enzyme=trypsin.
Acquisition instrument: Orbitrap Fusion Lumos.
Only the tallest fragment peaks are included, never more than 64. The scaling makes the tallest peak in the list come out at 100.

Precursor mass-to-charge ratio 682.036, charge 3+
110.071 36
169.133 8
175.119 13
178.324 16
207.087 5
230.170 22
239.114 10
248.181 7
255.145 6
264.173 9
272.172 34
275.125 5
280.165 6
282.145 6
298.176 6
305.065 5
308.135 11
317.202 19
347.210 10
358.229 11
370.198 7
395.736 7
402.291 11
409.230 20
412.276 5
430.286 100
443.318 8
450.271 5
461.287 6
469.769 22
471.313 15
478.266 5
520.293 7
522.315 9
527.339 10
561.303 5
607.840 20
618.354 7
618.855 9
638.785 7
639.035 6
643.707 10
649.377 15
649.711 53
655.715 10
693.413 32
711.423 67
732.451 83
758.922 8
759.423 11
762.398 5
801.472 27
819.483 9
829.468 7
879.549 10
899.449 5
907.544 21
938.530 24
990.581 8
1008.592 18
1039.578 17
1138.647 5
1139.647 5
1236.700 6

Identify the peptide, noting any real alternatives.
(+229.16)-SLPPSPVTHS(+79.97)PLLHPR
Match probability: 0.99

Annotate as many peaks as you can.
430.286 is b2, 732.451 is y6, 711.423 is b5, 110.071 is imm. H, 272.172 is y2, 693.413 is b5-H2O, 801.472 is y7-H3PO4, 938.530 is y8-H3PO4, 469.769 is y8-H3PO4 2+, 230.170 is cleaved tag, 907.544 is b7, 409.230 is y3, 607.840 is b10-H3PO4 2+, 317.202 is b1, 1008.592 is b8, 1039.578 is y9-H3PO4, 649.377 is precursor-H3PO4 3+, 175.119 is y1, 759.423 is y14-H3PO4 2+ iso1, 402.291 is a2, 879.549 is a7, 239.114 is internal TH, 527.339 is b3, 618.855 is y11-H3PO4 2+ iso1, 522.315 is y4, 758.922 is y14-H3PO4 2+, 990.581 is b8-H2O, 618.354 is y11-H3PO4 2+, 520.293 is y9-H3PO4 2+, 255.145 is y2-NH3, 298.176 is internal PVT, 280.165 is internal PVT-H2O, 461.287 is internal PLLH, 282.145 is internal PPS, 478.266 is internal PPSPV, 412.276 is b2-H2O, 899.449 is y7, 1139.647 is y10-H3PO4 iso1, 305.065 is internal HS(+79.97), 1138.647 is y10-H3PO4

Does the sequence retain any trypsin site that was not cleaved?
No site was missed.

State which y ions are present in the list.
y1, y2, y3, y4, y6 and y7.